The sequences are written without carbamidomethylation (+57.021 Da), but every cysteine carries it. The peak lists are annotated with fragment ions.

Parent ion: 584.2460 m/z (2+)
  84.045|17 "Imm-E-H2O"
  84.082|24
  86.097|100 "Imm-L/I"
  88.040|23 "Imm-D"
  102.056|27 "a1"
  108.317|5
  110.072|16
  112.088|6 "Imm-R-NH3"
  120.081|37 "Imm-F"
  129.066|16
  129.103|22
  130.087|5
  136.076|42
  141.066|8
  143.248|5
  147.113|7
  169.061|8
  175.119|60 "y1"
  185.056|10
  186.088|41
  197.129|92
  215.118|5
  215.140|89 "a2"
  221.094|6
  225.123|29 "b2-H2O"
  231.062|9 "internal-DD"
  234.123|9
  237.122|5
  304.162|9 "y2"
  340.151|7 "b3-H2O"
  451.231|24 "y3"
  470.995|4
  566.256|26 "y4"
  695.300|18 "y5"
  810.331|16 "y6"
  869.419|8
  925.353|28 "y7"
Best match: ELDDEDFER, 99%
Modifications: none; Molecular formula: C48H70N12O22; Calculated mass: 1166.4728 Da; Error: +4.0 ppm; Share of listed intensity explained: 61%; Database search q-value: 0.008; Protein: Nucleolar protein 58 (SMACR_08272, A0A8S8ZKM5); Protein's organism: Sordaria macrospora; Residues the ladder does not order: E1-L2

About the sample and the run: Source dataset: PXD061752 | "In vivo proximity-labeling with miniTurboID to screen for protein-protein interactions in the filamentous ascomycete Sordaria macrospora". The origin of the sample is Sordaria macrospora. Sample details: material: mycelium, biotin affinity-enriched proteins; medium: Biomalt maize medium. The digest was prepared with trypsin. Measured on Q Exactive HF. Note that fragments of known charge are reported as if singly charged.